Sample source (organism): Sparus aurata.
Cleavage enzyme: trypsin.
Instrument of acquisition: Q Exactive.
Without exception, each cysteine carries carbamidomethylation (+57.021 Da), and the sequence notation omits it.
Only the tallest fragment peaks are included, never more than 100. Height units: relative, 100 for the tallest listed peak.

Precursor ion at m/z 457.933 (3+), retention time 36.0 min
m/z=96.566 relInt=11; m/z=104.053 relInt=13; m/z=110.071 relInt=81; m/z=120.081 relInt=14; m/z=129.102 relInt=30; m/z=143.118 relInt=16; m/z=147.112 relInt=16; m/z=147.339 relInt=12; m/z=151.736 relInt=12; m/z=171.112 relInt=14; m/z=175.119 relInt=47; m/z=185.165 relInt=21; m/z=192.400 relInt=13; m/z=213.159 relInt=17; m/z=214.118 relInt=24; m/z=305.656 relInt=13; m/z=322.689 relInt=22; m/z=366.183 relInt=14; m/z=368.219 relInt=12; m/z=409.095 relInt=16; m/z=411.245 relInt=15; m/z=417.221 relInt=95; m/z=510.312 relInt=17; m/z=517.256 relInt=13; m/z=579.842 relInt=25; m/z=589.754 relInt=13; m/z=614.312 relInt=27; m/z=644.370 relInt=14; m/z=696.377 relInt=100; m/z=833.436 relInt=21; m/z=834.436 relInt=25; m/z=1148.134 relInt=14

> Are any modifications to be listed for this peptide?
None.

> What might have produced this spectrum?
GGVVLIHGEVVHR
Conf.: almost certain

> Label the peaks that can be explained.
110.07 immonium H, 175.12 y1, 185.17 internal-VL-28, 213.16 internal-VL, 214.12 b3, 411.25 y3, 417.22 y7^2, 510.31 y4, 579.84 y10^2, 696.38 y6, 833.44 y7

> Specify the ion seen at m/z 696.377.
The signal at m/z 696.377 is annotated y6: the last 6 residues (GEVVHR), charge 1+.